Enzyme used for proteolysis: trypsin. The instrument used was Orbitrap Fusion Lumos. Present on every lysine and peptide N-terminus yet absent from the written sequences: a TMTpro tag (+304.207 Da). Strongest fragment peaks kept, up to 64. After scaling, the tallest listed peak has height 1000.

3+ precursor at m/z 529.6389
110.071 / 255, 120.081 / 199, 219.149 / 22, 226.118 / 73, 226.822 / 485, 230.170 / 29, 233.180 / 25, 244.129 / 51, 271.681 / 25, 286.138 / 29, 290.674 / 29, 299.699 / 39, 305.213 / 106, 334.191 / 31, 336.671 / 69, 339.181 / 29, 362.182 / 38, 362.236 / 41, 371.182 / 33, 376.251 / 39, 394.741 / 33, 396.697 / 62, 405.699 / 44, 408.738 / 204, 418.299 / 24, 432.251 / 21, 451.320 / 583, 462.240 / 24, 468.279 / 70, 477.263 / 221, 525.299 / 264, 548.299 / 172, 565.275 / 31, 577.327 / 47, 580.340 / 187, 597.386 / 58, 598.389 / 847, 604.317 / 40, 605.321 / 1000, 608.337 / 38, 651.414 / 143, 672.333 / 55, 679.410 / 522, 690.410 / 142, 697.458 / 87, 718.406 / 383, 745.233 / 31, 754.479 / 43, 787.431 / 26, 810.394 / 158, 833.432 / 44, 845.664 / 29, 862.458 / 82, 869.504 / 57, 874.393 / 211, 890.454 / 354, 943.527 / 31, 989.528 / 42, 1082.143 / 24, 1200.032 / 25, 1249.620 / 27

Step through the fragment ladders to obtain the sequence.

The precursor is at m/z 529.6389, its charge is 3+, and its neutral mass is 1585.895 Da.

y series, read from the C-terminus, beginning at water plus a proton (19.018):
y1 451.320: +432.302 = K(+304.21)
y2 598.389: +147.069 = F
y3 697.458: +99.069 = V
y4 754.479: +57.021 = G
y5 869.504: +115.025 = a gap consistent with D
The whole peptide (MH+) lies 717.40 above the last y ion, matching an unresolved gap

Take a proton (1.007) as the start and read the b series from the N-terminus:
b1 362.236: +361.229 = G with the terminal +304.21
b2 477.263: +115.027 = D
b3 548.299: +71.036 = A
b4 605.321: +57.022 = G
b5 718.406: +113.085 = L/I
b6 833.432: +115.026 = a gap consistent with D
b7 890.454: +57.022 = G
b8 989.528: +99.074 = V
Delta mass, final b ion to full peptide (MH+ minus water): 579.36 = a gap that could be F + K(+304.21)

Together the steps give GDAGL[115.026]GVFK, with each open stretch written as its mass. Read L as L or I.

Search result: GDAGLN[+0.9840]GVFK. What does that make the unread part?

N[+0.9840] accounts for the 115.026 gap (calc. 115.027).
Calculated mass 1585.896 Da; observed 1585.895 Da.

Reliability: almost certain, 99%
Matched peaks: immonium F 120.081 | internal-GLN[+0.9840] 286.138 | y2^2+ 299.699 | cleaved tag 305.213 | b1 362.236 | y1 451.320 | b2 477.263 | b3 548.299 | a4 577.327 | y2 598.389 | b4 605.321 | a5 690.410 | y3 697.458 | b5 718.406 | y4 754.479 | b6 833.432 | a7 862.458 | y5 869.504 | b7 890.454 | b8 989.528